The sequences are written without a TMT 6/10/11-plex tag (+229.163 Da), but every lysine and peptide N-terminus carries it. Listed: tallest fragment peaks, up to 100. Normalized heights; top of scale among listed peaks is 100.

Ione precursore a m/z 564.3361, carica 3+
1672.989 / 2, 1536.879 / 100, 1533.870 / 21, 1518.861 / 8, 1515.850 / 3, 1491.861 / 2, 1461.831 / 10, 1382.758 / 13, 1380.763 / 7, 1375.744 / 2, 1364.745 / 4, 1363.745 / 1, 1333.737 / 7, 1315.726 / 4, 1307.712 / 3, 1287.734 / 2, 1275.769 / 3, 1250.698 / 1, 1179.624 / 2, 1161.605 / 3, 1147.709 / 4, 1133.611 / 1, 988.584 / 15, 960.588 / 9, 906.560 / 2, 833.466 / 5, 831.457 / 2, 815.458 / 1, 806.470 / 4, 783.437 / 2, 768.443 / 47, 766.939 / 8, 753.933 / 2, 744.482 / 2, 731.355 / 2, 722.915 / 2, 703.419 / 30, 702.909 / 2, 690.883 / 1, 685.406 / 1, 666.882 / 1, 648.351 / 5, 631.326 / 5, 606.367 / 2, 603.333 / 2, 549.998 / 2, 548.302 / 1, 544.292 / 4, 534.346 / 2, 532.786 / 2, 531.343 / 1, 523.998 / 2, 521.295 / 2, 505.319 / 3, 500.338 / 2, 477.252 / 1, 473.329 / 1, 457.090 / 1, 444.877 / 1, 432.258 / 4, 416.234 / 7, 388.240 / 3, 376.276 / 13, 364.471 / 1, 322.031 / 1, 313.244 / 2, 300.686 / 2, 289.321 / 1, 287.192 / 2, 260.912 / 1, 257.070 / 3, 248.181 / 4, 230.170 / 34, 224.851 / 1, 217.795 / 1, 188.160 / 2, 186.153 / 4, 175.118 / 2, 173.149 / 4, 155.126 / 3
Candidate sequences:
- GEQSKPTEK (confident)
Mods: only the fixed ones; Elemental formula: C65[13C]12H130N15[15N]3O23; Error: -0.3 ppm; Matched intensity: 31%; Bonds covered: 8 of 8; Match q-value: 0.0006; Source protein: Calpastatin (CAST, A0A8C0N720); Protein positions: 473-481; Precursor neutral mass: 1689.986 Da
Peak labels: y1 +K at 376.28; y2 +E at 505.32; y3 +T at 606.37; y4 +P at 703.42; y6 +SK at 1147.71; y7 +Q at 1275.77; y8++ +E at 702.91; b1 +G at 287.19; b2 +E at 416.23; b3 +Q at 544.29; b4 +S at 631.33; b5 +K at 988.58; b8 +PTE at 1315.73; y4-H2O at 685.41; a2 at 388.24; a4 at 603.33; a5 at 960.59; a8 at 1287.73; whole tag at 230.17

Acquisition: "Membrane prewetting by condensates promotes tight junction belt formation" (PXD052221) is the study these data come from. Derived from Canis lupus familiaris. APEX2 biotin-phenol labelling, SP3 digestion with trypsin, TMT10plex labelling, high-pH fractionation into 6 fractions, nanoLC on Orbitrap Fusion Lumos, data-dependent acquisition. Cleaved with trypsin. Spectra were acquired on Orbitrap Fusion Lumos.